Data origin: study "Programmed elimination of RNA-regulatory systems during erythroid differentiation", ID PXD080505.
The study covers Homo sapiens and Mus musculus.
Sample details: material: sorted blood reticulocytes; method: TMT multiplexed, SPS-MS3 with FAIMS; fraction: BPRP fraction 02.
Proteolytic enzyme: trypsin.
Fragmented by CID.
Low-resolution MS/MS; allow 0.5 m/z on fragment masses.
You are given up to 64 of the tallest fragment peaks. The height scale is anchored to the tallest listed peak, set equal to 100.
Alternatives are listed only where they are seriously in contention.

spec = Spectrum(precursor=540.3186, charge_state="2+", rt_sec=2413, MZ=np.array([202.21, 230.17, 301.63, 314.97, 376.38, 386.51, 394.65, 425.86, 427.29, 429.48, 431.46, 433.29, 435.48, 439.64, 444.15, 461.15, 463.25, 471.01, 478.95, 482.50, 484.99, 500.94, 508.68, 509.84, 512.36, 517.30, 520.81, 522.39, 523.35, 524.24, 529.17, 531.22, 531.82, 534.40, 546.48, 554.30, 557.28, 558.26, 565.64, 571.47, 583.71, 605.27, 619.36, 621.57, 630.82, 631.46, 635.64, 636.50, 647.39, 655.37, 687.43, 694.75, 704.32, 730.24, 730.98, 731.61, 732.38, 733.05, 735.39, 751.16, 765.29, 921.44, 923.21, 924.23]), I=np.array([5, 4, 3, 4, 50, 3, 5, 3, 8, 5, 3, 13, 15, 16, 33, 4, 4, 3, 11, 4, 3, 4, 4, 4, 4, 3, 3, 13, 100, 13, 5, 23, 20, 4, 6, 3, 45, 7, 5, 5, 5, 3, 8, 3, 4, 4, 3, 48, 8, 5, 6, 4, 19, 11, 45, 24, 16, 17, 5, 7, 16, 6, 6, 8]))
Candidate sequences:
- SNLELFK(tmt) (0.95)
Modifications: a TMT 6/10/11-plex tag on K7 | Theoretical neutral mass: 1078.6226 Da | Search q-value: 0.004 | Measured neutral mass: 1078.623 Da
Explained peaks:
202.21 b2
376.38 y1
439.64 y5++
444.15 b4
523.35 y2
524.24 y2 iso1
531.22 precursor-H2O++
557.28 b5
558.26 b5 iso1
619.36 y3-NH3
636.50 y3
704.32 b6